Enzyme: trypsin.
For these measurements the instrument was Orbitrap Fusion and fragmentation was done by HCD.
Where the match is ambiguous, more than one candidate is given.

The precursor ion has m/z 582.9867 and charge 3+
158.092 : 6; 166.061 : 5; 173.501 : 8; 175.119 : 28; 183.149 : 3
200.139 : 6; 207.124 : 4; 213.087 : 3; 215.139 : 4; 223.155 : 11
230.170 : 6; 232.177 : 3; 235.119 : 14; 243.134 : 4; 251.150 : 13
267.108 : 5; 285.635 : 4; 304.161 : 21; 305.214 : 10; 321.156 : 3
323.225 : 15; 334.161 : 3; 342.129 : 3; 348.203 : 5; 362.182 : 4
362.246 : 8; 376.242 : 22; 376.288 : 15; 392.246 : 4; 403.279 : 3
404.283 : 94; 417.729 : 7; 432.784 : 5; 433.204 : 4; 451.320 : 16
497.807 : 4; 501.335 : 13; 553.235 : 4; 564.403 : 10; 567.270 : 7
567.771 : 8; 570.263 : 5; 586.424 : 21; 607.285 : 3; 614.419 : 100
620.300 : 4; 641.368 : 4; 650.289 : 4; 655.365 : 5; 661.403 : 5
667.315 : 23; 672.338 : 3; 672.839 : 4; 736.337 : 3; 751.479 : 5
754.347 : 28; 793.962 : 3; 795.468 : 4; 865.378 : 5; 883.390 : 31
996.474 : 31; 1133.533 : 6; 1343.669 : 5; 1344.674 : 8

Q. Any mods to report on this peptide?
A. Yes. Present: a TMTpro tag on the N-terminus.

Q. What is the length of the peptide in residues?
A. A total of 12 residues.

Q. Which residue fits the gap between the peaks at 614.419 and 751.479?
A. The difference is 137.060, which corresponds to histidine (H), residue mass 137.059.

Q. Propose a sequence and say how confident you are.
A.
#1 [TMTpro]-VPLHLESPHEER: very high, 99%

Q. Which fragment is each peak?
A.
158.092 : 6 y1-NH3; 166.061 : 5 none; 173.501 : 8 none; 175.119 : 28 y1; 183.149 : 3 none
200.139 : 6 none; 207.124 : 4 int(PH-CO); 213.087 : 3 none; 215.139 : 4 int(LE-CO); 223.155 : 11 int(LH-CO)
230.170 : 6 none; 232.177 : 3 none; 235.119 : 14 int(PH); 243.134 : 4 int(LE); 251.150 : 13 int(LH)
267.108 : 5 int(HE); 285.635 : 4 y4++; 304.161 : 21 y2; 305.214 : 10 intact tag; 321.156 : 3 none
323.225 : 15 none; 334.161 : 3 y5++; 342.129 : 3 none; 348.203 : 5 int(PLH); 362.182 : 4 none
362.246 : 8 none; 376.242 : 22 b4++; 376.288 : 15 a1; 392.246 : 4 none; 403.279 : 3 none
404.283 : 94 b1; 417.729 : 7 none; 432.784 : 5 b5++; 433.204 : 4 y3; 451.320 : 16 none
497.807 : 4 none; 501.335 : 13 b2; 553.235 : 4 y4-NH3; 564.403 : 10 none; 567.270 : 7 y9++
567.771 : 8 y9++ isotope; 570.263 : 5 y4; 586.424 : 21 a3; 607.285 : 3 none; 614.419 : 100 b3
620.300 : 4 none; 641.368 : 4 none; 650.289 : 4 y5-NH3; 655.365 : 5 none; 661.403 : 5 none
667.315 : 23 y5; 672.338 : 3 y11++; 672.839 : 4 y11++ isotope; 736.337 : 3 y6-H2O; 751.479 : 5 b4
754.347 : 28 y6; 793.962 : 3 none; 795.468 : 4 none; 865.378 : 5 y7-H2O; 883.390 : 31 y7
996.474 : 31 y8; 1133.533 : 6 y9; 1343.669 : 5 y11; 1344.674 : 8 y11 isotope

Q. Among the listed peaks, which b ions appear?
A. b1, b2, b3, b4 and b5.